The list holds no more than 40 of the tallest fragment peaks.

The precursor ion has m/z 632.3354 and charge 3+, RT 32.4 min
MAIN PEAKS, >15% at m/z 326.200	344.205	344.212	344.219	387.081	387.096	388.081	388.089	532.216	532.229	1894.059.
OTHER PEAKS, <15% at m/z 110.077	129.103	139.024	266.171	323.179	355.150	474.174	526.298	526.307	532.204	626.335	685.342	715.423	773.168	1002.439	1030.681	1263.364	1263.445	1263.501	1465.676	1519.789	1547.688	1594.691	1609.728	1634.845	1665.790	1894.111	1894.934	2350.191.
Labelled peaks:
y4	526.298
b12 2+	685.342
b14 +HK	1634.845
precursor-H2O 3+	626.335
Shortlist:
1. LDLLHSTAFEELHKLE (60%)

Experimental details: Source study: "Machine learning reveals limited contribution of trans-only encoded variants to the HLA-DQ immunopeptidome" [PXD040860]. Taxonomy: Homo sapiens. Sample details: run type: fraction series; strain: IHW09084; material: HLA-homozygous B lymphoblastoid cells; medium: RPMI with 15% fetal bovine serum and sodium pyruvate; extract: HLA-DQ-bound peptides (SPVL3 antibody affinity eluate); fraction: RP-HPLC fraction 24. No protease digestion was performed before the peptides were measured. Instrument used: TripleTOF 5600.